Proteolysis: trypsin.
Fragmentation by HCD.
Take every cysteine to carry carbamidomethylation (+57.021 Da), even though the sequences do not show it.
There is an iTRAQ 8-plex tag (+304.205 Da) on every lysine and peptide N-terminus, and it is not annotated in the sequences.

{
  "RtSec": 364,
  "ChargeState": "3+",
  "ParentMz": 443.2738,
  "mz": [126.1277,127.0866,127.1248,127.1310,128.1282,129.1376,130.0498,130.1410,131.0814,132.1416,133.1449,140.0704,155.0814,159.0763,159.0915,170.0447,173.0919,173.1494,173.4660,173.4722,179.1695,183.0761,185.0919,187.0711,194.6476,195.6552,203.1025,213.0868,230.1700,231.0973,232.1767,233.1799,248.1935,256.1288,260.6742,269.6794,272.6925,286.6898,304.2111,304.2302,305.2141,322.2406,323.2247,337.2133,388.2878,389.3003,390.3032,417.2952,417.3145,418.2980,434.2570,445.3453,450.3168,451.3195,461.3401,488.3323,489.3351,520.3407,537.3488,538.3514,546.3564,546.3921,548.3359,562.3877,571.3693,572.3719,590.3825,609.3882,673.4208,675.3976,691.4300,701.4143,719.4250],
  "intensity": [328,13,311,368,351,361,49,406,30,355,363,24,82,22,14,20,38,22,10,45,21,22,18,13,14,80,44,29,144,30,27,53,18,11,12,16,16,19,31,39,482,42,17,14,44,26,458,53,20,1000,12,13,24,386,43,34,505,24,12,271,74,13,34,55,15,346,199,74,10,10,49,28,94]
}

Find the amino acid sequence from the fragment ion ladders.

Converting the precursor at m/z 443.2738 (3+) to neutral mass gives 1326.800 Da.

The y ladder begins at 19.018 (water plus a proton) and is read from the C-terminus:
y1 451.3195: +432.3017 = K(+304.21)
y2 538.3514: +87.0319 = S
y3 609.3882: +71.0368 = A
Delta (MH+ - last y): 718.42 = residues not identified by this step

In the b series, reading runs from the N-terminus and begins at a proton (1.007):
b1 418.2980: +417.2907 = L/I with the terminal +304.21
b2 489.3351: +71.0371 = A
b3 590.3825: +101.0474 = T
b4 719.4250: +129.0425 = E
Whole peptide (MH+, less water) minus the last b ion: 590.37 = residues not identified by this step

Matched peptide: IATEASK. Calculated mass: 1326.797 Da. The masses do not tell L from I, so that choice is not read from the ladders.

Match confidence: confident, 99%
Interpreted peaks: 131.0814 int(AS-CO); 155.0814 int(AT-H2O); 159.0763 int(AS); 173.0919 int(AT); 203.1025 int(TE-CO); 213.0868 int(TE-H2O); 231.0973 int(TE); 260.6742 y2-H2O++; 269.6794 y2++; 305.2141 intact tag; 390.3032 a1; 418.2980 b1; 451.3195 y1; 461.3401 a2; 489.3351 b2; 520.3407 y2-H2O; 538.3514 y2; 562.3877 a3; 572.3719 b3-H2O; 590.3825 b3; 609.3882 y3; 691.4300 a4; 701.4143 b4-H2O; 719.4250 b4